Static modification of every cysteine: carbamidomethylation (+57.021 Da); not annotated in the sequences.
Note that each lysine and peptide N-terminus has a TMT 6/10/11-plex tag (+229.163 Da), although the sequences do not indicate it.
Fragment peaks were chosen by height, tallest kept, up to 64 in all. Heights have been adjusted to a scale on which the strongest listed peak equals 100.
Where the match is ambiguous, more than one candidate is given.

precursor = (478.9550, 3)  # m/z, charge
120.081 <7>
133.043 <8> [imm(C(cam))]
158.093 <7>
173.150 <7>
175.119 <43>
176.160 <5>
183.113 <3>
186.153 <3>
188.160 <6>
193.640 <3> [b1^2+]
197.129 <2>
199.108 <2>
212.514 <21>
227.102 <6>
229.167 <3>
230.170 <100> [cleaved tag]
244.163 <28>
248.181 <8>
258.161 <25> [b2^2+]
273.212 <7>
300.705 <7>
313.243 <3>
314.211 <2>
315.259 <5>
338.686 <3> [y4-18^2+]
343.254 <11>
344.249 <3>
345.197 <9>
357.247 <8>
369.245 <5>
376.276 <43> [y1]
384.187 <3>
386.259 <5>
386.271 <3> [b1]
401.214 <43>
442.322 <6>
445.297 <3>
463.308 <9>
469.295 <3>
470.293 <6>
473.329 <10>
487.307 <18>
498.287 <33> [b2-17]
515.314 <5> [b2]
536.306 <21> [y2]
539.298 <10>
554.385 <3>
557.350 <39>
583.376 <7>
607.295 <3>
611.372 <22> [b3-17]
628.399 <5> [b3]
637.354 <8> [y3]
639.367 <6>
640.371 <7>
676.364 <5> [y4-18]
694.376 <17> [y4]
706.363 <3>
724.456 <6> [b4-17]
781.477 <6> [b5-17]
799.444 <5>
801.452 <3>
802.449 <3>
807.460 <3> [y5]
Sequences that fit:
1. REILGTCK: secure
Formula: C56[13C]8H113N15[15N]2O17S
Calculated mass: 1433.8430 Da
Explained intensity: 44%
Backbone bonds with an ion: 7 of 7
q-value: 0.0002
Neutral mass: 1433.843 Da
Order not shown by the fragments: none

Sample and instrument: Biological source: Mus musculus. The sample: material: liver. Cleaved with trypsin. The spectra were recorded on Q Exactive HF.